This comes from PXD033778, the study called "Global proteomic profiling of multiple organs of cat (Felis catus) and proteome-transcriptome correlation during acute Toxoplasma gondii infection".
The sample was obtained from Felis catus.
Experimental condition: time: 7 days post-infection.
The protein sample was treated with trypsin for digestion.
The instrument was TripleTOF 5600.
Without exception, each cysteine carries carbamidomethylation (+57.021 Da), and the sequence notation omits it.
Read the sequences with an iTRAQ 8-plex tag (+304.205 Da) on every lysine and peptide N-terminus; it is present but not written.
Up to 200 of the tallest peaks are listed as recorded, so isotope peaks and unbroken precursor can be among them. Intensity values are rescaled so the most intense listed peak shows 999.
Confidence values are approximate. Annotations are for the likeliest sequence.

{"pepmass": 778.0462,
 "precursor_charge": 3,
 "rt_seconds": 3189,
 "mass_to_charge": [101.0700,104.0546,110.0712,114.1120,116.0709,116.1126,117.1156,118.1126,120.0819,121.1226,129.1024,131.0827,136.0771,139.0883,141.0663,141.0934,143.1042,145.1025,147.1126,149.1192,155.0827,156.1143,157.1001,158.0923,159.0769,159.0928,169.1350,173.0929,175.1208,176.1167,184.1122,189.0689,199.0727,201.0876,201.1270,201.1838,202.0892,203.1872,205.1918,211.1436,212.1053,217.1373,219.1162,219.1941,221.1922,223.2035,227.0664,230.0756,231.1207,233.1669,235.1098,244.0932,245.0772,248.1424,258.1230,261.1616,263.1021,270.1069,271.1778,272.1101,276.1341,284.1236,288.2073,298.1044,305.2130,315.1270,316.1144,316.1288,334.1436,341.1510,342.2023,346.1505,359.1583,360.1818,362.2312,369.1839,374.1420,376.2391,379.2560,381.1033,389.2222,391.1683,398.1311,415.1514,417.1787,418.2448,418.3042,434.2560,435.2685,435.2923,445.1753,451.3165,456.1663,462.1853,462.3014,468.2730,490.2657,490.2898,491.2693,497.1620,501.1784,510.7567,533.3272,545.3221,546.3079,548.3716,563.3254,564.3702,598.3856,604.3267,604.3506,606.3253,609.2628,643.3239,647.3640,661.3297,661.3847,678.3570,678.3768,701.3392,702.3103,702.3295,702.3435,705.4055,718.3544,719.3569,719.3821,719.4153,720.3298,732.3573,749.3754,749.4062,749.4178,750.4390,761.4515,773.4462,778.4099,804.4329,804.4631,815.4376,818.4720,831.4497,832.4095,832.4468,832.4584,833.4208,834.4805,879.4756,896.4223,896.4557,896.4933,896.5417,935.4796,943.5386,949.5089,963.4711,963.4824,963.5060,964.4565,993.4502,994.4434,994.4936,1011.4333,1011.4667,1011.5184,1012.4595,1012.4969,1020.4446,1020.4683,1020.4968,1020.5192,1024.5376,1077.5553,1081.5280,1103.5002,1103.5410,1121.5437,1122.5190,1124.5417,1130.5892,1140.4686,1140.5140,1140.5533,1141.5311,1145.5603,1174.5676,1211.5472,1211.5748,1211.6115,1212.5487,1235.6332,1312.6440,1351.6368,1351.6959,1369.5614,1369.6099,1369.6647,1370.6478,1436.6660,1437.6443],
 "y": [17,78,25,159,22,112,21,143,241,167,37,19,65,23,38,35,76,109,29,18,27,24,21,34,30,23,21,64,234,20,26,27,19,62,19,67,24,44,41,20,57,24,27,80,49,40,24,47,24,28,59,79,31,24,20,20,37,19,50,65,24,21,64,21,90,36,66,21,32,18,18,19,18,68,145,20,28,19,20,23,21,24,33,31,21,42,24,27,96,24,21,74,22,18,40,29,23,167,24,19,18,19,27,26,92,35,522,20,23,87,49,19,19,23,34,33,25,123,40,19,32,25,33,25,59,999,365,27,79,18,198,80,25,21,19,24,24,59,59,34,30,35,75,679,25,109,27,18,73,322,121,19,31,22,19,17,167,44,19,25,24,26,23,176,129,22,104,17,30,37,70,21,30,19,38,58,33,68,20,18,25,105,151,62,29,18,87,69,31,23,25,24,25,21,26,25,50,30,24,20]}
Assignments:
y1 +R: 175.1208
y2 +L: 288.2073
y3 +F: 435.2685
y4 +Q: 563.3254
y5 +D: 678.3570
y6 +A: 749.4062
y7 +F: 896.4557
y8 +D: 1011.4667
y9 +E: 1140.5140
y10 +A: 1211.5748
y12 +GT: 1369.6647
b1 +G: 362.2312
b2 +Q: 490.2898
b3 +N: 604.3267
b4 +D: 719.3569
b5 +L: 832.4468
b6 +M: 963.4824
b7 +G: 1020.5192
b8 +T: 1121.5437
b11 +AED: 1436.6660
y1-NH3: 158.0923
y2-NH3: 271.1778
y3-NH3: 418.2448
y4-NH3: 546.3079
y5-NH3: 661.3297
y6-NH3: 732.3573
y9-H2O: 1122.5190
y12-H2O: 1351.6368
b4-H2O: 701.3392
b4-NH3: 702.3435
b8-H2O: 1103.5410
b9-H2O: 1174.5676
a2: 462.3014
int. GT-H2O: 141.0663
int. GT: 159.0769
int. TA: 173.0929
int. MG: 189.0689
int. AE: 201.0876
int. ED-H2O: 227.0664
int. ND: 230.0756
int. DQ: 244.0932
int. ED: 245.0772
int. DF: 263.1021
int. QF: 276.1341
int. AED-H2O: 298.1044
int. ADQ: 315.1270
int. AED: 316.1144
int. DLMG: 417.1787
immonium Q: 101.0700
immonium M: 104.0546
cleaved tag: 305.2130
reporter ion: 114.1120
reporter ion: 116.1126
reporter ion: 117.1156
reporter ion: 118.1126
reporter ion: 121.1226
Leading candidate: GQNDLMGTAEDFADQFLR
Assignment confidence: high
Modified residues: only the fixed ones
Calculated monoisotopic mass: 2331.1108 Da
Error: +2.6 ppm
Share of listed intensity explained: 52%
Backbone bonds with an ion: 17 of 17
Species: Felis catus